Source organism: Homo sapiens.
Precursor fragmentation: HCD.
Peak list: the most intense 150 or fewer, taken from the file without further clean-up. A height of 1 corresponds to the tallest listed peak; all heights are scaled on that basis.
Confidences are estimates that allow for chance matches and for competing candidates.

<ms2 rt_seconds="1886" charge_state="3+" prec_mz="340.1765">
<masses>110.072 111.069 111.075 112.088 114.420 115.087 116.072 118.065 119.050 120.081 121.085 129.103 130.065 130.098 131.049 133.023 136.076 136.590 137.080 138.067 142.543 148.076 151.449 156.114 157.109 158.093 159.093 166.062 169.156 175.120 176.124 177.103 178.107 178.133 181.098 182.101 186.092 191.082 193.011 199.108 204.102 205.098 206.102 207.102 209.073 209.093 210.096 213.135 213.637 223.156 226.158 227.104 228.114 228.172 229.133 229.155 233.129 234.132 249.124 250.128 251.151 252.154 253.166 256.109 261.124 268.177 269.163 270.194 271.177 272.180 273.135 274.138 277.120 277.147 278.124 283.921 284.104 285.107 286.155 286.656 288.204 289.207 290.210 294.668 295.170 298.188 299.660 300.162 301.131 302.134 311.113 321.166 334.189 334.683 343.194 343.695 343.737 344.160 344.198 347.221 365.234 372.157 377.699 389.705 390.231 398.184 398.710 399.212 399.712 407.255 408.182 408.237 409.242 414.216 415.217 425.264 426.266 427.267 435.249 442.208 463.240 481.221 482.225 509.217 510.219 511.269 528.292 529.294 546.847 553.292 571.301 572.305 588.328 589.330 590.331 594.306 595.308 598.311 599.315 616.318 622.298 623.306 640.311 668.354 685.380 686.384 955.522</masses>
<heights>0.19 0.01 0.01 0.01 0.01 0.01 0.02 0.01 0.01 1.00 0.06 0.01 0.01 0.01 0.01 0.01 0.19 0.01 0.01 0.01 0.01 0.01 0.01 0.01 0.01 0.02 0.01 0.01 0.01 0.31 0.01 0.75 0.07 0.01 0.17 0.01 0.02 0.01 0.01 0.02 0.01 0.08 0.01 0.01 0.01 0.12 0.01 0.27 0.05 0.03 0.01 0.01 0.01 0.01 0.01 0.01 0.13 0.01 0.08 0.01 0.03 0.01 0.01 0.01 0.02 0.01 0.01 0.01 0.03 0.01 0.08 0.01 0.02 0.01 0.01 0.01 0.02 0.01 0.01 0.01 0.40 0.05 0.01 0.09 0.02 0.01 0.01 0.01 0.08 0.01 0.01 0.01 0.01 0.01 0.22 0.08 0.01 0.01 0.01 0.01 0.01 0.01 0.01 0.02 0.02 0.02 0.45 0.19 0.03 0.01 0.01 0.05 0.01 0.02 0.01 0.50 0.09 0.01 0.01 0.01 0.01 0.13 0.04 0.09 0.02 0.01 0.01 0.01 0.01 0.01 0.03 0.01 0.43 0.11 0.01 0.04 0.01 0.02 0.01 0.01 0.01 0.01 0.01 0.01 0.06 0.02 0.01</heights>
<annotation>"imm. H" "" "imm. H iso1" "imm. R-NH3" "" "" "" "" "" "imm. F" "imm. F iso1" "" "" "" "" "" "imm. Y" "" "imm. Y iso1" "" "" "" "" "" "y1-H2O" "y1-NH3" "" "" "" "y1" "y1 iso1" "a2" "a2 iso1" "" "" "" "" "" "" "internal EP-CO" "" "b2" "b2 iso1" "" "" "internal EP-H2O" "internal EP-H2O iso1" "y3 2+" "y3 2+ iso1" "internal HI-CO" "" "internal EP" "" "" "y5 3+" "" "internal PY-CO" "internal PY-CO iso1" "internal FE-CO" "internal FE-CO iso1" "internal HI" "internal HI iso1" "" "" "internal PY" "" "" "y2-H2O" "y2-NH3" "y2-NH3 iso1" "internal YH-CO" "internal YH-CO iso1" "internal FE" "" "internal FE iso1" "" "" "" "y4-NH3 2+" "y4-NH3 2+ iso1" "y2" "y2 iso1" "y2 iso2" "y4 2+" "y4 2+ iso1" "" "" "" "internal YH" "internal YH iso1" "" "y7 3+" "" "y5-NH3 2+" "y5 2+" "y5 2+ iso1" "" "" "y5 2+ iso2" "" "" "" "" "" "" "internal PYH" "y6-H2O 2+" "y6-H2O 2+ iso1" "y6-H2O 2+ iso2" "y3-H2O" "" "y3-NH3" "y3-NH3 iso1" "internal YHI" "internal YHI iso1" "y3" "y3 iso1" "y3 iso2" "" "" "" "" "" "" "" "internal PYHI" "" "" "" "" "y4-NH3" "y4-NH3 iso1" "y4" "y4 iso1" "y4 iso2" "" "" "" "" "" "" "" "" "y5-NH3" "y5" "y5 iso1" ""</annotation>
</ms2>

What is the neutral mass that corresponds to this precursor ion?
1017.508 Da, calculated as (m/z − 1.00728) × 3.

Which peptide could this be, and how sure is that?
GFEPYHIR (firm, 99%)